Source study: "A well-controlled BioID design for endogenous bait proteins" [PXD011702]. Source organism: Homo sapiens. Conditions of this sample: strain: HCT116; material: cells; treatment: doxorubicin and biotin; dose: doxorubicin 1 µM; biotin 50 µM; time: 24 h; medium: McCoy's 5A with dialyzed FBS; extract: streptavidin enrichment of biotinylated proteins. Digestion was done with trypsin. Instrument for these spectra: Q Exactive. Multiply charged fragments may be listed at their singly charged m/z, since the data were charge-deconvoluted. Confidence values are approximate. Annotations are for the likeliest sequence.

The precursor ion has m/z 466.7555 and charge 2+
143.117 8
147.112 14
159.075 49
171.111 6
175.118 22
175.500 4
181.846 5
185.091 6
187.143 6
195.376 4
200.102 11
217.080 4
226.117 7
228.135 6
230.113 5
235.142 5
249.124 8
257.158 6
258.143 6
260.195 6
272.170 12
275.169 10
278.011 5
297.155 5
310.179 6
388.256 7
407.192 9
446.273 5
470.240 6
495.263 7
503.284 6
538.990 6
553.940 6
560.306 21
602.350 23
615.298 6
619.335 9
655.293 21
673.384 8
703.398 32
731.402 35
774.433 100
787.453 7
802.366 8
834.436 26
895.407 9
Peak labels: y1 147.112 | y2 275.169 | y3 388.256 | y5 602.350 | y6 703.398 | y7 774.433 | b2 159.075 | b3 230.113 | y2-H2O 257.158 | y2-NH3 258.143 | int(TD) 217.080
ID: SAATDVLQK - almost certain, 99%
Calculated monoisotopic mass: 931.4975 Da
Precursor mass error: -1.1 ppm
Intensity explained: 44%
Cleavages seen: 6 of 8
Protein match: DnaJ homolog subfamily C member 11 (DNAJC11, Q9NVH1)
Organism: Homo sapiens
Observed mass: 931.496 Da
Specificity: one end was not made by the enzyme